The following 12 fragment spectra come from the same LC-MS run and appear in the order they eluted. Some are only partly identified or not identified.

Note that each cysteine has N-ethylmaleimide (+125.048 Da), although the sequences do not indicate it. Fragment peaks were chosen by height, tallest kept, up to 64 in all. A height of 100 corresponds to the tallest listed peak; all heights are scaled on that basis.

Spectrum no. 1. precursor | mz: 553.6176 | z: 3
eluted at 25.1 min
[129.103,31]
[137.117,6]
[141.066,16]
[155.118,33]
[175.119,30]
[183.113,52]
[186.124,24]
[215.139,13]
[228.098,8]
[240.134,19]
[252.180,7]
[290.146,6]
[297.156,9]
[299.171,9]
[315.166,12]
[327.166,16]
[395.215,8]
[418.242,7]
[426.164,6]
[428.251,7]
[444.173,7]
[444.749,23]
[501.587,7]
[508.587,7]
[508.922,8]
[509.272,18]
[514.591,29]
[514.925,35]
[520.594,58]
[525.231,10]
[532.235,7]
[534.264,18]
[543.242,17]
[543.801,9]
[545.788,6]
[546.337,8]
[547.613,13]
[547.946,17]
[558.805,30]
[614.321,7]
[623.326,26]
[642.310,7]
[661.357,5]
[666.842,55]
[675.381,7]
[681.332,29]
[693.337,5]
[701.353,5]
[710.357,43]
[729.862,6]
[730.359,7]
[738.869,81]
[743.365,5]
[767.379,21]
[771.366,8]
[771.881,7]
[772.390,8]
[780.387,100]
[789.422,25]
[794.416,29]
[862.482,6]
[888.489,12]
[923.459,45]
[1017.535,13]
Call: (+26)-VGGSSEVEVNEKKDR
Confidence in the match: 85%
Modified residues: an acetaldehyde adduct on the N-terminus
Precursor mass error: +2.3 ppm
Intensity explained: 53%
From protein: Heat shock protein 60A (Hsp60A, O02649)
Organism: Drosophila melanogaster
Residues whose order the peaks leave open: none
Explained peaks: a2 = 155.12; y1 = 175.12; b2 = 183.11; b3 = 240.13; y2 = 290.15; a4 = 299.17; b4 = 327.17; y6++ = 395.22; y3 = 418.24; y7++ = 444.75; y8++ = 509.27; b6-H2O = 525.23; b6 = 543.24; y4 = 546.34; precursor-H2O+++ = 547.61; precursor-NH3+++ = 547.95; y9++ = 558.81; y10-H2O++ = 614.32; y10++ = 623.33; b7 = 642.31; y11++ = 666.84; y5 = 675.38; y12-H2O++ = 701.35; y12++ = 710.36; y13-H2O++ = 729.86; y13-NH3++ = 730.36; y13++ = 738.87; y14++ = 767.38; y6-NH3 = 772.39; y6 = 789.42; y7 = 888.49; y8 = 1017.54

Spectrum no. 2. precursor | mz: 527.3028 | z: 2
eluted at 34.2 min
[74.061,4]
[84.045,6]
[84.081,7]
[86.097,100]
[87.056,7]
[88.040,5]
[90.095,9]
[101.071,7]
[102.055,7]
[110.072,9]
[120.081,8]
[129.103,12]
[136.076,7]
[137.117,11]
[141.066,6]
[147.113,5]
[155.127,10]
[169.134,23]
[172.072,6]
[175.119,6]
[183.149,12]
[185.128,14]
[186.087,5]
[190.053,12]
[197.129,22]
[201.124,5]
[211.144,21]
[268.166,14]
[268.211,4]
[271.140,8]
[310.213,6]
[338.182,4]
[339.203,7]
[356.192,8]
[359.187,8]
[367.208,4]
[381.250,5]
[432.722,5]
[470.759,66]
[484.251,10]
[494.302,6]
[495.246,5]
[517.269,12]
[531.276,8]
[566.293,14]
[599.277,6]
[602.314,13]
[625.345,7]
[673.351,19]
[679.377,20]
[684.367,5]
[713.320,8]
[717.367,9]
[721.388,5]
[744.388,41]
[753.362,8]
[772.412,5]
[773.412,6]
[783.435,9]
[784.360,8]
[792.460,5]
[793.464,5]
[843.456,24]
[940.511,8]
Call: IPVAAATTGSR(+10)
Confidence in the match: 99%
Modified residues: a heavy SILAC label on R11
Precursor mass error: +5.4 ppm
Intensity explained: 54%
From protein: LD24362p (0670/06, Q9VUB9)
Organism: Drosophila melanogaster
Residues whose order the peaks leave open: T7-S10
Explained peaks: imm(T) = 74.06; imm(L/I) = 86.10; internal PV-CO = 169.13; a2 = 183.15; y1 = 185.13; internal PV = 197.13; b2 = 211.14; internal PVA = 268.17; b3 = 310.21; internal PVAA = 339.20; b4 = 381.25; y10++ = 470.76; y5 = 531.28; y6 = 602.31; y7 = 673.35; y8 = 744.39; y9 = 843.46; y10 = 940.51

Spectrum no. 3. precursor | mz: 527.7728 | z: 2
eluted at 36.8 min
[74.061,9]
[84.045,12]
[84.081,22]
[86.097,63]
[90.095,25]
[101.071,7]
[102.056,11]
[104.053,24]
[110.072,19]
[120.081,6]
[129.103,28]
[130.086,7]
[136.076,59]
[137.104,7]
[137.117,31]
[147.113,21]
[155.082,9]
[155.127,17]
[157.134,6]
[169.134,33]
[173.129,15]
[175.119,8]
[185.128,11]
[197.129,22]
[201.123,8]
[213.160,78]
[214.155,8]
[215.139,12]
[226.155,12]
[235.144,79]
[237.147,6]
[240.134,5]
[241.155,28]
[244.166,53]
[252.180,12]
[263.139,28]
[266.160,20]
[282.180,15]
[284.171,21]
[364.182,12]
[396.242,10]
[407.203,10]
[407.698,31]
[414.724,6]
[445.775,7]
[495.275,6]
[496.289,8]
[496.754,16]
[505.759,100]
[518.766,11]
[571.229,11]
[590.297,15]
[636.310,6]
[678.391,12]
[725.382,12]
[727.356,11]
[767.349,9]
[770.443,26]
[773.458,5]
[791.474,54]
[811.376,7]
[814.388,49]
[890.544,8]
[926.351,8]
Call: (+26)-TLSHSQMPK
Confidence in the match: 65%
Explained peaks: imm(T) = 74.06; imm(Q-NH3) = 84.05; imm(K-NH3) = 84.08; imm(L/I) = 86.10; imm(Q) = 101.07; imm(M) = 104.05; imm(H) = 110.07; y1-H2O = 129.10; y1-NH3 = 130.09; y1 = 147.11; a2 = 213.16; y2-H2O = 226.16; b2 = 241.16; y2 = 244.17; y6++ = 364.18; y7++ = 407.70; precursor-H2O++ = 518.77; y5 = 590.30; y6 = 727.36; b7 = 811.38; y7 = 814.39

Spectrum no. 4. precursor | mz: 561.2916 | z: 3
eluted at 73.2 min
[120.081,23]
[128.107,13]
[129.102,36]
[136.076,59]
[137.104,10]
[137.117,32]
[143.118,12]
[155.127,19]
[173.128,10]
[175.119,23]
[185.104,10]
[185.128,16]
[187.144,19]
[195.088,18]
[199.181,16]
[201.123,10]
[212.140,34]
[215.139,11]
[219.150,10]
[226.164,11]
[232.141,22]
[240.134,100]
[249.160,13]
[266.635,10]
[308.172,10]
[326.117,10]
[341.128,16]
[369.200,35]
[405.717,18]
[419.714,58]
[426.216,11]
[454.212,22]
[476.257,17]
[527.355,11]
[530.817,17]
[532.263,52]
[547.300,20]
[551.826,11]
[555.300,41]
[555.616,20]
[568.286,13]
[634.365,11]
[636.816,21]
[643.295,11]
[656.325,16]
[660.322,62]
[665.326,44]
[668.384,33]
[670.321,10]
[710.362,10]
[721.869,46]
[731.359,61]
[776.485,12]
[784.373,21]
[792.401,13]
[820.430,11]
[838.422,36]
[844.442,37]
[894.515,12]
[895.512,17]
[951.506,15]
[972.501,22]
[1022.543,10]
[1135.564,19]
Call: (+26)-VNIGHYQLAQYHGR
Confidence in the match: 75%
Explained peaks: imm(Y) = 136.08; y1 = 175.12; y3++ = 185.10; internal LA = 185.13; internal GH = 195.09; a2 = 212.14; y2 = 232.14; b2 = 240.13; y4++ = 266.64; internal IGH = 308.17; y3 = 369.20; b7++ = 419.71; b8++ = 476.26; y4 = 532.26; b5 = 547.30; precursor-NH3+++ = 555.62; y9++ = 568.29; y10++ = 636.82; y5-NH3 = 643.30; y5 = 660.32; y11++ = 665.33; b6 = 710.36; y12++ = 721.87; y6 = 731.36; b7 = 838.42; y7 = 844.44; b8 = 951.51; y8 = 972.50; b9 = 1022.54; y9 = 1135.56

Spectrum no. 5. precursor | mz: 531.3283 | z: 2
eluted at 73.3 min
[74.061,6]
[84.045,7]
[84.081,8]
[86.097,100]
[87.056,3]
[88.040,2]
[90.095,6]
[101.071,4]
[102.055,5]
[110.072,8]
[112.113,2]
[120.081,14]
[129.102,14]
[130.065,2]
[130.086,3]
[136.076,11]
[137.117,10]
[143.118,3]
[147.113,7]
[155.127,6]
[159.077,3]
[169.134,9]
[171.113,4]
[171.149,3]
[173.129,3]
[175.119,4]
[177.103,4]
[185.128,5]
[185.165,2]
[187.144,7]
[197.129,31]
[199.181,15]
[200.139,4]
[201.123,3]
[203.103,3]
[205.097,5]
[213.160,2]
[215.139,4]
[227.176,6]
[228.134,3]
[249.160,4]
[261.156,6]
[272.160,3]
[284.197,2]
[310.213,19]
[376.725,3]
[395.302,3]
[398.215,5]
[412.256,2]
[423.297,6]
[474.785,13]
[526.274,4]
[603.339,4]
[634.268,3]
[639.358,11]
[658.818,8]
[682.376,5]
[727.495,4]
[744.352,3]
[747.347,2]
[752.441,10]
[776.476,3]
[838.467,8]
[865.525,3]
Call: (+26)-LGLLLQHNK
Confidence in the match: 70%
Explained peaks: imm(Q-NH3) = 84.05; imm(K-NH3) = 84.08; imm(L/I) = 86.10; imm(N) = 87.06; imm(Q) = 101.07; imm(H) = 110.07; a1 = 112.11; y1-H2O = 129.10; y1-NH3 = 130.09; internal GL-CO = 143.12; y1 = 147.11; a2 = 169.13; internal GL = 171.11; b2 = 197.13; internal LL-CO = 199.18; internal LL = 227.18; y2 = 261.16; internal GLL = 284.20; b3 = 310.21; y6++ = 376.73; a4 = 395.30; y3 = 398.22; b4 = 423.30; y4 = 526.27; y5 = 639.36; y6 = 752.44; y7 = 865.53

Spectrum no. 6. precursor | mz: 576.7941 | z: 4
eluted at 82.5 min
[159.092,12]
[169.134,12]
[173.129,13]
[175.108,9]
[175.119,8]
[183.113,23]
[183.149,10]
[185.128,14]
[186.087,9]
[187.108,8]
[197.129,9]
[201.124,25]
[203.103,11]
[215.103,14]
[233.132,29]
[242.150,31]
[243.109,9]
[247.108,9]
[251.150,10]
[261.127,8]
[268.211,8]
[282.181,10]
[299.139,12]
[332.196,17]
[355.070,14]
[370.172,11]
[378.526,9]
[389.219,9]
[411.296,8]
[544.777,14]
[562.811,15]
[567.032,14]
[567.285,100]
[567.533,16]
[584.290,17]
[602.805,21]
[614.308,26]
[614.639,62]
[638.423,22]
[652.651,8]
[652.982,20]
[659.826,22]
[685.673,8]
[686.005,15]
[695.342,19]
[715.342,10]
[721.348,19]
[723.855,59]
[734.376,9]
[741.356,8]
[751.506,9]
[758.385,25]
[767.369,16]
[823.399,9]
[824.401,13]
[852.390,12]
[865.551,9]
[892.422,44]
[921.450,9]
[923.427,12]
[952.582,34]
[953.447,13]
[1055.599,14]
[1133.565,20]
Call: LQFPSANVGANAPLAMHGHSQR as its M+1 isotope
Confidence in the match: 99%
Modified residues: none
Intensity explained: 39%
From protein: Ribosomal protein S6 kinase (S6k, Q94533)
Organism: Drosophila melanogaster
Residues whose order the peaks leave open: L1-Q2, P4-N7, P13-L14, G18-Q21
Explained peaks: y1 = 175.12; b2 = 242.15; internal GAN = 243.11; internal APL = 282.18; internal PSAN = 370.17; y10+++ = 378.53; b3 = 389.22; y10++ = 567.29; y5 = 584.29; y11++ = 602.81; y12++ = 659.83; y13++ = 695.34; y14-NH3++ = 715.34; y6 = 721.35; y14++ = 723.86; b7-NH3 = 741.36; b7 = 758.39; y7 = 852.39; y8 = 923.43; y10 = 1133.57

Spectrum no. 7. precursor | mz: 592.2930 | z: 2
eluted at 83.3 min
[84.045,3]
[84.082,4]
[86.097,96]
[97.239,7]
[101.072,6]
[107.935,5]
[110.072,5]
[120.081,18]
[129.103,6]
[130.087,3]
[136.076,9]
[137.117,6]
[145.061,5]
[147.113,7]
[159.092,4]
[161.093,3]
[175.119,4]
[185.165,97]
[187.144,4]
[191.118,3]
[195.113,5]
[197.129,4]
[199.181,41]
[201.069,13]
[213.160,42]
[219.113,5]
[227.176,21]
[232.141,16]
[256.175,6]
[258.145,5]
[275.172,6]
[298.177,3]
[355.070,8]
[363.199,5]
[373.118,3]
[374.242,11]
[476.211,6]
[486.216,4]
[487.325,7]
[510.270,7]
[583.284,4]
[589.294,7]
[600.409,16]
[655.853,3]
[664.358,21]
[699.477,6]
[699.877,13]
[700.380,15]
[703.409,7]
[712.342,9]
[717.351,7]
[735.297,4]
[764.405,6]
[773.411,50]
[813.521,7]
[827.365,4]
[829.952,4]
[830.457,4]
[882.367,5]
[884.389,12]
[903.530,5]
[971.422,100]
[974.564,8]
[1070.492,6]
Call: LVSGDW(ox)FTSR
Confidence in the match: 90%
Modified residues: oxidation on W6
Precursor mass error: +3.8 ppm
Intensity explained: 50%
From protein: Serine/threonine-protein phosphatase PP2A 65 kDa regulatory subunit (Pp2A-29B, P36179)
Organism: Drosophila melanogaster
Residues whose order the peaks leave open: T8-S9
Explained peaks: imm(L/I) = 86.10; imm(F) = 120.08; internal SG = 145.06; imm(W) = 159.09; y1 = 175.12; a2 = 185.17; b2 = 213.16; y3 = 363.20; y8++ = 486.22; y4 = 510.27; precursor-H2O++ = 583.28; y5 = 712.34; y6 = 827.37; y7 = 884.39; y8 = 971.42; y9 = 1070.49

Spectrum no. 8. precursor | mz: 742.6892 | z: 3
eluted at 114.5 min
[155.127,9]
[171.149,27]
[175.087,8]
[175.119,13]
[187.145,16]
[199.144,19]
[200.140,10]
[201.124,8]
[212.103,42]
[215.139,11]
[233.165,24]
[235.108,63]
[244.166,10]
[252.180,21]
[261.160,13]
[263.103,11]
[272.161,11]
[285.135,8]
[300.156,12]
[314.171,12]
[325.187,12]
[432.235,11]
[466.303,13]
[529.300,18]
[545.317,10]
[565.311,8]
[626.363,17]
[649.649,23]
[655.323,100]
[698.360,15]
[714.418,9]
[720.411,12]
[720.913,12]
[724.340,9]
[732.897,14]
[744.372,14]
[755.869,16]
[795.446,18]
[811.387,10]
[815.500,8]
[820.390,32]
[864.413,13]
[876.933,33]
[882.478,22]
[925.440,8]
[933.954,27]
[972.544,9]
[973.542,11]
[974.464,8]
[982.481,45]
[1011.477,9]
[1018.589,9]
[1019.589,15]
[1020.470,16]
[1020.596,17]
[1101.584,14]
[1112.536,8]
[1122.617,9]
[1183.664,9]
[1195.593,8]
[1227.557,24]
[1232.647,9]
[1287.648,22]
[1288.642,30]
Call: DFPNIEDLDNW(ox)HGKPLGDK
Confidence in the match: 35%
Explained peaks: a2 = 235.11; b2 = 263.10; internal PNI = 325.19; y5 = 529.30; y17+++ = 655.32; y12++ = 698.36; y7 = 714.42; y13++ = 755.87; y14-H2O++ = 811.39; y14++ = 820.39; y15++ = 876.93; y16-NH3++ = 925.44; y16++ = 933.95; y17++ = 982.48

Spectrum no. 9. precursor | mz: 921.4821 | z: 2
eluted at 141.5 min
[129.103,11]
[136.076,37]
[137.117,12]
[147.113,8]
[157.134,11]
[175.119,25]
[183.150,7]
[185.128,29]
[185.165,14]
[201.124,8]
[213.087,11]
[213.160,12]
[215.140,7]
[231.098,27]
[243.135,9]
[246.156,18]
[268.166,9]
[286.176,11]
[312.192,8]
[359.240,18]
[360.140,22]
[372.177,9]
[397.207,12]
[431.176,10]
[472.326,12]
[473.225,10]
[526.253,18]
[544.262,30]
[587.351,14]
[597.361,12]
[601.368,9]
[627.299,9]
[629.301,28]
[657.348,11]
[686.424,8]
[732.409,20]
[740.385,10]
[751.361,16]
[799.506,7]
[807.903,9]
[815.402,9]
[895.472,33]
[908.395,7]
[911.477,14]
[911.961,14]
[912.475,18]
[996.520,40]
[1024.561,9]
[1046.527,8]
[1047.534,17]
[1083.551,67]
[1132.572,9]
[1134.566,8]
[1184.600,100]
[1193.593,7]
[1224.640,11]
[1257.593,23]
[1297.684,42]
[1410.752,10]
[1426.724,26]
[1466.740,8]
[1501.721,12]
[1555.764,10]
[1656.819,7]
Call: IATEELTSTYMEIIAR as its M+1 isotope
Confidence in the match: 90%
Modified residues: none
Intensity explained: 67%
Residues whose order the peaks leave open: I1-A2
Explained peaks: imm(Y) = 136.08; a2 = 157.13; y1 = 175.12; b2 = 185.13; internal TE-H2O = 213.09; internal LT = 215.14; internal TE = 231.10; internal EL = 243.14; y2 = 246.16; b3-H2O = 268.17; b3 = 286.18; y3 = 359.24; internal TEE = 360.14; internal EEL = 372.18; b4-H2O = 397.21; internal ATEE = 431.18; y4 = 472.33; internal TEEL = 473.23; b5-H2O = 526.25; b5 = 544.26; y5 = 601.37; b6 = 657.35; y6 = 732.41; b7-H2O = 740.39; y7 = 895.47; precursor-H2O++ = 911.96; y8 = 996.52; y9 = 1083.55; y10 = 1184.60; y11 = 1297.68; y12 = 1426.72; y13 = 1555.76; y14 = 1656.82

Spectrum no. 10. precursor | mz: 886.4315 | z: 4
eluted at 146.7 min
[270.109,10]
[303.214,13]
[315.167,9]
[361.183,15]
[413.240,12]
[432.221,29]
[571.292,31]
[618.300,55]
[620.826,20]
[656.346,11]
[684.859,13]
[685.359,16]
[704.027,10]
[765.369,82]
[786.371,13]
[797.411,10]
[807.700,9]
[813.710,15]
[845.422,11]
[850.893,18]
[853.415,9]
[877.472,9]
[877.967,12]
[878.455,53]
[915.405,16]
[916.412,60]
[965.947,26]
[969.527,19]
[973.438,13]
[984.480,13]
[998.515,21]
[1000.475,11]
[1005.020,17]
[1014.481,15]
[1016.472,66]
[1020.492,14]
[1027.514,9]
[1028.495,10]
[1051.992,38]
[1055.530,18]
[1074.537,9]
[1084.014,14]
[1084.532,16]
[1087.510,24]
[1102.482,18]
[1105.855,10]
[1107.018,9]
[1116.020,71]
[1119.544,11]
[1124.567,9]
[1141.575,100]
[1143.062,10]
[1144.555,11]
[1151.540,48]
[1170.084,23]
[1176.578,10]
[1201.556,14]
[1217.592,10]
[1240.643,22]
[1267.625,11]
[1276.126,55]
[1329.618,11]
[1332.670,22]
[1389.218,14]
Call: ILADIKEADGDVAGAATVMEELQVETYGSM(ox)DKR as its M+1 isotope
Confidence in the match: 99%
Modified residues: oxidation on M30
Intensity explained: 56%
From protein: GH11341p (Rpn5, Q9V3Z4)
Organism: Drosophila melanogaster
Residues whose order the peaks leave open: A3-D4, I5-D9, G10-D11, E21-L22, T26-D31, K32-R33
Explained peaks: y2 = 303.21; b4 = 413.24; b11++ = 571.29; b12++ = 620.83; b13++ = 656.35; b14++ = 684.86; b14++ M+1 = 685.36; y13++ = 786.37; b17-H2O++ = 797.41; y14++ = 850.89; y15++ = 916.41; y16++ = 965.95; b9 = 969.53; y8 = 973.44; y17-CH4SO++ = 984.48; y17++ = 1016.47; y18++ = 1051.99; y19++ = 1087.51; y9 = 1102.48; y31+++ = 1105.86; y20-H2O++ = 1107.02; y20++ = 1116.02; y21-CH4SO++ = 1119.54; b11 = 1141.58; y21++ = 1151.54; y10 = 1201.56; b12 = 1240.64; b25-H2O++ = 1276.13; y11 = 1329.62

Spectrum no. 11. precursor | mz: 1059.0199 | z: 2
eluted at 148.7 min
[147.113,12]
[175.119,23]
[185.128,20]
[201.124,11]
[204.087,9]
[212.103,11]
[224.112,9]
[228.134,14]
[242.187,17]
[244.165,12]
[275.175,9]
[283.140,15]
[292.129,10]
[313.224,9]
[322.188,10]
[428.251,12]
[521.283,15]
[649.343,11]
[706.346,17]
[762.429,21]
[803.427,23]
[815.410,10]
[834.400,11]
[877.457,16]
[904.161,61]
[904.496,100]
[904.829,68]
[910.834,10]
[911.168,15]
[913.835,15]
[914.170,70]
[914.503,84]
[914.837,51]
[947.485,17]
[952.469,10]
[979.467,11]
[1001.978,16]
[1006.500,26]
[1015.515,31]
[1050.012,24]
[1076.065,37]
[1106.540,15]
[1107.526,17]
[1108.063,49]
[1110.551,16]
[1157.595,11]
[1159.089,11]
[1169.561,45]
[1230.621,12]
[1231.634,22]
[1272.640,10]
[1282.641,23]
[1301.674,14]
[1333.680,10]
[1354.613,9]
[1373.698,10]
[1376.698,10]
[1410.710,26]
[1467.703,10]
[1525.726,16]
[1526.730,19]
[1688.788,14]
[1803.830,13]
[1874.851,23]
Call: IKADYDQLYEDLQQAFR as its M+1 isotope
Confidence in the match: 90%
Modified residues: none
Intensity explained: 33%
From protein: V-type proton ATPase catalytic subunit A isoform 1 (Vha68-1, P48602)
Organism: Drosophila melanogaster
Residues whose order the peaks leave open: Q14-A15
Explained peaks: y1 = 175.12; b2 = 242.19; b3 = 313.22; y2 = 322.19; b4 = 428.25; y4 = 521.28; y5 = 649.34; b6 = 706.35; y6 = 762.43; b7 = 834.40; y7 = 877.46; b8 = 947.49; y16++ = 1001.98; y8 = 1006.50; precursor-NH3++ = 1050.01; b9 = 1110.55; y9 = 1169.56; y10 = 1282.64; b11 = 1354.61; y11 = 1410.71; b12 = 1467.70; y12 = 1525.73; y12 M+1 = 1526.73; y13 = 1688.79; y14 = 1803.83; y15 = 1874.85

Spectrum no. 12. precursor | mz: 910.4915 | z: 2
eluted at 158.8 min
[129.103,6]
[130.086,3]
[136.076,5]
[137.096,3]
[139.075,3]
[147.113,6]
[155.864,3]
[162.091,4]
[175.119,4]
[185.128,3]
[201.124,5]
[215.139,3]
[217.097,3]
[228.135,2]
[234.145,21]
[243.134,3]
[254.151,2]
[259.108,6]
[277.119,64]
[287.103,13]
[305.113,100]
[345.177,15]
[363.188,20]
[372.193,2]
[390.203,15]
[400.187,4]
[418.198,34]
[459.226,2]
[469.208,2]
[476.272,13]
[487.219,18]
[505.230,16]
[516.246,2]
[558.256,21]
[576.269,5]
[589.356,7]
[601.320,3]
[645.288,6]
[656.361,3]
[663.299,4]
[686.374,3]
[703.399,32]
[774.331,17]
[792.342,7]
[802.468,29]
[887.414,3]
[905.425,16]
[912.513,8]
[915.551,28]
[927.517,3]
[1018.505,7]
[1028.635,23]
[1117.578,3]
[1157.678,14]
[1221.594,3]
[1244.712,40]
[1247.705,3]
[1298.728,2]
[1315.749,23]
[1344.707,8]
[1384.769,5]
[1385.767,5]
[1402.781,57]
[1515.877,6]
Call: (ac)-DFLSASELLVNLLESK
Confidence in the match: 80%
Explained peaks: y1-H2O = 129.10; y1-NH3 = 130.09; y1 = 147.11; internal LS = 201.12; internal EL-CO = 215.14; internal NL = 228.14; y2 = 234.15; internal EL = 243.13; a2 = 277.12; b2-H2O = 287.10; b2 = 305.11; y3-H2O = 345.18; y3 = 363.19; a3 = 390.20; b3-H2O = 400.19; b3 = 418.20; y4 = 476.27; b4-H2O = 487.22; b4 = 505.23; b5-H2O = 558.26; b5 = 576.27; y5 = 589.36; b6-H2O = 645.29; b6 = 663.30; y6-NH3 = 686.37; y6 = 703.40; b7-H2O = 774.33; b7 = 792.34; y7 = 802.47; b8-H2O = 887.41; b8 = 905.43; y8 = 915.55; b9 = 1018.51; y9 = 1028.64; b10 = 1117.58; y10 = 1157.68; y11 = 1244.71; y12-NH3 = 1298.73; y12 = 1315.75; b12 = 1344.71; y13-H2O = 1384.77; y13-H2O M+1 = 1385.77; y13 = 1402.78; y14 = 1515.88

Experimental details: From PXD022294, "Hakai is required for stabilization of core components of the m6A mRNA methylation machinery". Sample source (organism): Drosophila melanogaster. The sample: strain: S2R+; material: cells; silac mix: Hakai knockdown (heavy) vs lacZ control knockdown (light), forward. Digestion enzyme: trypsin. The measurements used Q Exactive Plus as the mass spectrometer and HCD for fragmentation.